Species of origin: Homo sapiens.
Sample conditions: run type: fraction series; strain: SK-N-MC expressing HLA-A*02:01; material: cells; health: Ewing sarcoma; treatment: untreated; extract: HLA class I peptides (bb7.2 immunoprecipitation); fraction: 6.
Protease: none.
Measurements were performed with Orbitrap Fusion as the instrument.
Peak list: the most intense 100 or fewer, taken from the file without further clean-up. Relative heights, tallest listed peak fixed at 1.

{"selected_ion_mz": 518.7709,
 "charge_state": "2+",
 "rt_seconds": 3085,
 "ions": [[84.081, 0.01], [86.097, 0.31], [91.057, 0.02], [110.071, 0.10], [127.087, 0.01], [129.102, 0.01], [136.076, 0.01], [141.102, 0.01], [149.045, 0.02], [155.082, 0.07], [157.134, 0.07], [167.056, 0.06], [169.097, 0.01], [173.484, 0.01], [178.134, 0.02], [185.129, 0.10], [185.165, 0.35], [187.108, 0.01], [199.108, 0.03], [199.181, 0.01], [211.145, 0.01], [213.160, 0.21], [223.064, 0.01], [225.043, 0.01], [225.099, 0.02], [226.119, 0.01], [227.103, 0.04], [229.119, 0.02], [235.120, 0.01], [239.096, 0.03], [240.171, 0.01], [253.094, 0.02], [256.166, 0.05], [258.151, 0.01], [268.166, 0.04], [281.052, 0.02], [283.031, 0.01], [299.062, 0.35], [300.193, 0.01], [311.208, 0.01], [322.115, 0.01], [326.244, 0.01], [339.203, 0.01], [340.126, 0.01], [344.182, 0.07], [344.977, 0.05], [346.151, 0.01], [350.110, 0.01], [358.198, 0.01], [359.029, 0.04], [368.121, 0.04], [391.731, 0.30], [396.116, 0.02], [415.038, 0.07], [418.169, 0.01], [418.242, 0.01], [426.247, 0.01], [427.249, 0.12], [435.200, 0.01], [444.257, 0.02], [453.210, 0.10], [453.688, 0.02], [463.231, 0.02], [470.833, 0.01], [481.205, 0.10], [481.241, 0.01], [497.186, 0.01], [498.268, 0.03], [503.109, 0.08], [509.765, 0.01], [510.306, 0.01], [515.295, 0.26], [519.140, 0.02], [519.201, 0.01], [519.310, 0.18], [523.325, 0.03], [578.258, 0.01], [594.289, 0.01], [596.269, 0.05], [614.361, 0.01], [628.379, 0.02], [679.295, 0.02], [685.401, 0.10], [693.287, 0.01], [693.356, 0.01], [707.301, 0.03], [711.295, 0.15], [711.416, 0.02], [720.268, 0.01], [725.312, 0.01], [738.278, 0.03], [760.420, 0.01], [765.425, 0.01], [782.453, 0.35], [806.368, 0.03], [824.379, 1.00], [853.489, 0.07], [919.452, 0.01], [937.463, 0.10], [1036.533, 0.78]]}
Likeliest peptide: VIIDDHPEV
Confidence in the match: 99%
Modifications: none
Calculated mass: 1035.5237 Da
Observed mass: 1035.527 Da
Fragment ions: 86.10 -> immonium L/I; 110.07 -> immonium H; 185.17 -> a2; 213.16 -> b2; 229.12 -> y2-H2O; 326.24 -> b3; 344.18 -> y3; 368.12 -> internal-DDH; 463.23 -> y4-H2O; 481.21 -> internal-IDDH; 481.24 -> y4; 509.77 -> precursor-H2O++; 578.26 -> y5-H2O; 596.27 -> y5; 693.29 -> y6-H2O; 693.36 -> b6; 711.30 -> y6; 806.37 -> y7-H2O; 824.38 -> y7; 919.45 -> b8; 937.46 -> y8; 1036.53 -> precursor
Likely also present: ALAPGLPTARA [z=2] - 185.13 -> b2; 256.17 -> b3; 418.24 -> y4; 515.30 -> y5; 523.33 -> b6; 628.38 -> y6; 685.40 -> y7; 782.45 -> y8; 853.49 -> y9